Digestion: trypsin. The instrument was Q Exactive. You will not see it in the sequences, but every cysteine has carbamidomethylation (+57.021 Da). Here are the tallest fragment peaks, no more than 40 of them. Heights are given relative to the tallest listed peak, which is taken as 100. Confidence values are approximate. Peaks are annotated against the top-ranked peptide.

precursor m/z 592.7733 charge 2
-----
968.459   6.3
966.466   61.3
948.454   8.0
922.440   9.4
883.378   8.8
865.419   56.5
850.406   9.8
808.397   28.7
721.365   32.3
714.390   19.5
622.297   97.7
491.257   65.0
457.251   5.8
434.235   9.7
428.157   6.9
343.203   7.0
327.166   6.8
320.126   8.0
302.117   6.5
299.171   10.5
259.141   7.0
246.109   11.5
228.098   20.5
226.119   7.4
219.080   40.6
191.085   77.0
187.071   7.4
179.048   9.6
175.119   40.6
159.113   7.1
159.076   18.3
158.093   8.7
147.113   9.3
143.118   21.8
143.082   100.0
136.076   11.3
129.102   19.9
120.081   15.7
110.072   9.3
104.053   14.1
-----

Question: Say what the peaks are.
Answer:
mz,ion
104.053,immonium M
158.093,y1-NH3+
159.076,internal TG
175.119,y1+
191.085,a2+
219.080,b2+
228.098,internal TGS-H2O
246.109,internal TGS
259.141,y2-NH3+
302.117,b3-H2O+
320.126,b3+
434.235,y4+
491.257,y5+
622.297,y6+
721.365,y7+
808.397,y8+
865.419,y9+
948.454,y10-H2O+
966.466,y10+

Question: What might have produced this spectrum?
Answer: SMTGSVMGGTTR [confident]

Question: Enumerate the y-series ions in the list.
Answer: y1, y4, y5, y6, y7, y8, y9 and y10.